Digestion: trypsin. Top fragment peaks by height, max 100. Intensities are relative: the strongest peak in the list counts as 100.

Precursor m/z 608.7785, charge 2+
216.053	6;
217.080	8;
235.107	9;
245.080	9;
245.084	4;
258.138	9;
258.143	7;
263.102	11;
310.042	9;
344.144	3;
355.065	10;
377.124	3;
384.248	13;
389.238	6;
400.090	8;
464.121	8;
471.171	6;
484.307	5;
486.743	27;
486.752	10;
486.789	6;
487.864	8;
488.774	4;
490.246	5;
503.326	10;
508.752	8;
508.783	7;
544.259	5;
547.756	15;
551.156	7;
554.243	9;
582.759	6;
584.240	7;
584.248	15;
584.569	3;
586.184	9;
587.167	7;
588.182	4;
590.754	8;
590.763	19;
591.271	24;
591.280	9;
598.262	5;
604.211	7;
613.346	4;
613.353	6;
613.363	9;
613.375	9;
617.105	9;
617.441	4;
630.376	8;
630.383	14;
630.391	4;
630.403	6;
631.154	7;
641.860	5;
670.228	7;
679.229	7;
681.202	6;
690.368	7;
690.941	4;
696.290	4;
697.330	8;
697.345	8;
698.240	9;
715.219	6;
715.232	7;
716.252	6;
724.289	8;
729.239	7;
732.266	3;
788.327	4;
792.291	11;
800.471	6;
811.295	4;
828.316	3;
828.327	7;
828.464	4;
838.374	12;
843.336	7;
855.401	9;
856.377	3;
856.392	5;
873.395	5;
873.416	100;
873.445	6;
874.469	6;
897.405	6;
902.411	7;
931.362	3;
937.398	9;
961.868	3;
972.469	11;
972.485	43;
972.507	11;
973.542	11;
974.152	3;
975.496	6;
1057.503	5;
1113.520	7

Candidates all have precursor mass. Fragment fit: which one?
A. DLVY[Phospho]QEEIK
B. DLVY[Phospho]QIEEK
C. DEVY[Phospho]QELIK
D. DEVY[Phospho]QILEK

Answer: D (DEVY[Phospho]QILEK). The b and y ions that match come to 2 for A, 0 for B, 8 for C and 10 for D.

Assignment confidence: very high, 99%
Peak annotations:
- 389.238: y3 +LEK
- 630.383: y5 +QI
- 873.416: y6 +Y[Phospho]
- 972.485: y7 +V
- 486.743: y7^2+
- 245.080: b2 +DE
- 344.144: b3 +V
- 587.167: b4 +Y[Phospho]
- 715.232: b5 +Q
- 828.316: b6 +I
- 258.143: y2-H2O
- 484.307: y4-H2O
- 613.353: y5-NH3
- 855.401: y6-H2O
- 856.392: y6-NH3
- 811.295: b6-NH3
- 217.080: a2
- 584.248: int VY[Phospho]QI
- 598.262: int Y[Phospho]QIL